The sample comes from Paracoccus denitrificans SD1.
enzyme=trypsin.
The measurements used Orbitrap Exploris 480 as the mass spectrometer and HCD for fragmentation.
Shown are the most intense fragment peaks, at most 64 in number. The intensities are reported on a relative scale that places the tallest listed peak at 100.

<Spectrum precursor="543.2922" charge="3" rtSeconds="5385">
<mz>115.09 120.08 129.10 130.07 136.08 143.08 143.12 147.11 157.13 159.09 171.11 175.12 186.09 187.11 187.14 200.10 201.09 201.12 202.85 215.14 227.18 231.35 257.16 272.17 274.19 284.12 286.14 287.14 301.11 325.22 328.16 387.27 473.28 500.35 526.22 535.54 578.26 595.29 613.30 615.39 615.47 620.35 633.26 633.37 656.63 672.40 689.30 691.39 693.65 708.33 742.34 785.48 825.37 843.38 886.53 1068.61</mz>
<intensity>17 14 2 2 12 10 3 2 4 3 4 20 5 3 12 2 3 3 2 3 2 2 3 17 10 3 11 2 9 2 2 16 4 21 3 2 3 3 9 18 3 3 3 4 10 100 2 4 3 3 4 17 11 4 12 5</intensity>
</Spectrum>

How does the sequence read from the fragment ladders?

The precursor ion (m/z 543.2922, charge 3+) has a neutral mass of 1626.855 Da.

y ions: C-terminus first, starting mass water plus a proton (19.018):
y1 175.12: +156.10 = R
y2 274.19: +99.07 = V
y3 387.27: +113.08 = L/I
y4 500.35: +113.08 = L/I
y5 615.39: +115.04 = D
y6 672.40: +57.01 = G
y7 785.48: +113.08 = L/I
y8 886.53: +101.05 = T
The last y ion falls 741.33 short of MH+, which corresponds to an open gap

b ions: N-terminus first, starting mass one proton (1.007):
b2 143.08: +142.07 = tentatively A + A
b3 200.10: +57.02 = G
b4 328.16: +128.06 = Q
b ion 613.30: +285.14 = possibly E + R, or V + W
b ion 742.34: +129.04 = E
b ion 843.38: +101.04 = T

What the steps support is [142.07]GQ[285.14]ETLGDLLVR; they leave the rest open. L = Leu or Ile.

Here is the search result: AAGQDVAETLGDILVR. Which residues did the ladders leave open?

142.07 = AA (calculated 142.074)
285.14 = DVA (calculated 285.132)
Its calculated mass is 1626.858 Da, and the precursor gives 1626.855.

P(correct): 0.99
Fragment annotation: y1 (175.12); y2 (274.19); y3 (387.27); y4 (500.35); y5 (615.39); y6 (672.40); y7 (785.48); y8 (886.53); b2 (143.08); b3 (200.10); b4 (328.16); b7 (613.30); b8 (742.34); b9 (843.38); y2-NH3 (257.16); y10-H2O (1068.61); b7-H2O (595.29); b9-H2O (825.37); a2 (115.09); VA-CO internal (143.12); VA internal (171.11); GQ internal (186.09); TL-CO internal (187.14); AE internal (201.09); TL internal (215.14); IL internal (227.18); DVA internal (286.14); GQD internal (301.11)